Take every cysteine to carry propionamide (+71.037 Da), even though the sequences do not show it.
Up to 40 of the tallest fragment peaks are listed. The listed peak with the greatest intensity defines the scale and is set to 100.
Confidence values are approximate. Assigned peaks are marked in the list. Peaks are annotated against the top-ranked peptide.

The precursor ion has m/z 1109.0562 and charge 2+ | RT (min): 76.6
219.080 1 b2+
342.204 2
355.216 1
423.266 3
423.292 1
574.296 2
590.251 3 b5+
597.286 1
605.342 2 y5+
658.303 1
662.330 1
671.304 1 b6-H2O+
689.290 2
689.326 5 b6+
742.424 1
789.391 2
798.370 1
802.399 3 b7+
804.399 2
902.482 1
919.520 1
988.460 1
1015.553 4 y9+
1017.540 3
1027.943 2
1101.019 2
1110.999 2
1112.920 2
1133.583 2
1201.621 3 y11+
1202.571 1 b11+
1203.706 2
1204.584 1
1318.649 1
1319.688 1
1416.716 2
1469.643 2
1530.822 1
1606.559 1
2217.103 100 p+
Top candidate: SMEIEVLVDADPVVDSSQKR
Reliability: very likely, 90%
Close rivals: none in contention
Calculated mass: 2216.0995 Da
Bond coverage: 7 of 19
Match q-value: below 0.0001
Organism: Homo sapiens
Precursor neutral mass: 2216.098 Da
Residues whose order the peaks leave open: S1-M2, E3-E5, V8-D9, A10-D11, P12-D15, S16-R20

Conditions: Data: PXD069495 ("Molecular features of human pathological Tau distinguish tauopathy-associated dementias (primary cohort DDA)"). Species sampled: Homo sapiens. The digest was prepared with trypsin. These spectra were measured on timsTOF Pro.